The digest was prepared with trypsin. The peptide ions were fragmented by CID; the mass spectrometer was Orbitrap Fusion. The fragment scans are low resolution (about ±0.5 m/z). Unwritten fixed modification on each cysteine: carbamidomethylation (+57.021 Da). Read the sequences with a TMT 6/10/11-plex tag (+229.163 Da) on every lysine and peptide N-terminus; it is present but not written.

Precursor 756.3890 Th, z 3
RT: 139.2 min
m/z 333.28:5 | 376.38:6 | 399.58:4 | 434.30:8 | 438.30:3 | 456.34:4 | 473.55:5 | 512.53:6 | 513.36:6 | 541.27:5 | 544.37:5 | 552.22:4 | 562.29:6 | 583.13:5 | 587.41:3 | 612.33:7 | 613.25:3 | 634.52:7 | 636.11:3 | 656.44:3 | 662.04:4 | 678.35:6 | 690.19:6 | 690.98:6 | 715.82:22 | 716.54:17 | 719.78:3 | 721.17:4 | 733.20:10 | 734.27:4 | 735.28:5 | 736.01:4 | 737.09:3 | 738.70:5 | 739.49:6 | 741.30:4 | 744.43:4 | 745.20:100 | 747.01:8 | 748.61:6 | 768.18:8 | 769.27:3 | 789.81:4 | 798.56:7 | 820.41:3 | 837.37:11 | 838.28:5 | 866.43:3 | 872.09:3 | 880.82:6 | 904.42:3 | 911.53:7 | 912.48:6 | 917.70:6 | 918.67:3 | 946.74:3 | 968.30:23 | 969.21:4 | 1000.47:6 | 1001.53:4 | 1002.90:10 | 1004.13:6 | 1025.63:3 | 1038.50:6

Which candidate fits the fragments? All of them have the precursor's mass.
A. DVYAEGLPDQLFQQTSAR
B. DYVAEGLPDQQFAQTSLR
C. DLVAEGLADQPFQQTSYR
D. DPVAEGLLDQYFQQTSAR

(D)

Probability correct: 99%
What each peak is: b15^2+ at 968.30; b11^2+ at 715.82; y7 at 837.37; b16-18^2+ or b16-17^2+ at 1002.90; y4 at 434.30; b4 at 612.33; b7 at 911.53; a3 at 513.36; y8 at 1000.47; y5 at 562.29; b3 at 541.27; y7 isotope at 838.28; y8 isotope at 1001.53; b5 at 741.30